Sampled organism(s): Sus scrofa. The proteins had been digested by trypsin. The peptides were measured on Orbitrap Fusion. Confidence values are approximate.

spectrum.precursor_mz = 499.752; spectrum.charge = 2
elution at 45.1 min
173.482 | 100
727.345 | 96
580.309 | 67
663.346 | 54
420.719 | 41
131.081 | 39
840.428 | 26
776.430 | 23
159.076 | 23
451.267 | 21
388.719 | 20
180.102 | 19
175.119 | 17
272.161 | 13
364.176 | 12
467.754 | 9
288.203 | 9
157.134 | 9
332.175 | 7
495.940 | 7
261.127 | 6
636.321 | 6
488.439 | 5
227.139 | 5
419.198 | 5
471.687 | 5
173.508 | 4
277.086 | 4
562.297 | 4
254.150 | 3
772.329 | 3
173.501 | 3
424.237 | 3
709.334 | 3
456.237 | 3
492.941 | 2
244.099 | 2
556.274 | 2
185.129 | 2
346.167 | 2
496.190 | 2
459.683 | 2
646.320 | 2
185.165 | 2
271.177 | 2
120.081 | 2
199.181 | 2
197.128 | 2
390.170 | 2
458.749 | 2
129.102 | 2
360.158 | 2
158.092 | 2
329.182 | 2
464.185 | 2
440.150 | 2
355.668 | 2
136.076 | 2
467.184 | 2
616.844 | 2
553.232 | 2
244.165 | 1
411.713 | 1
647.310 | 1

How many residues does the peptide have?
Its length is 8 residues.

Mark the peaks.
131.081 = a2, 136.076 = imm(Y), 157.134 = int AI-CO, 158.092 = y1-NH3, 159.076 = b2, 175.119 = y1, 185.129 = int AI, 244.165 = a3, 254.150 = b3-H2O, 261.127 = int IM(ox), 271.177 = y2-NH3, 272.161 = b3, 277.086 = int M(ox)E, 288.203 = y2, 332.175 = y5-CH4SO^2, 364.176 = y5^2, 388.719 = y6-CH4SO^2, 390.170 = int IM(ox)E, 411.713 = y6-H2O^2, 419.198 = b4, 420.719 = y6^2, 424.237 = y7-CH4SO^2, 440.150 = int M(ox)EY, 451.267 = y3, 456.237 = y7^2, 467.754 = parent-CH4SO^2, 553.232 = int IM(ox)EY, 562.297 = y4-H2O, 580.309 = y4, 663.346 = y5-CH4SO, 709.334 = y5-H2O, 727.345 = y5, 776.430 = y6-CH4SO, 840.428 = y6

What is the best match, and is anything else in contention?
- SAIM(ox)EYLR	almost certain, 99%

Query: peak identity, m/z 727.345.
The peak at m/z 727.345 is the ion y5, which here means the last 5 residues (MEYLR), charge 1+.

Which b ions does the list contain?
b2, b3 and b4.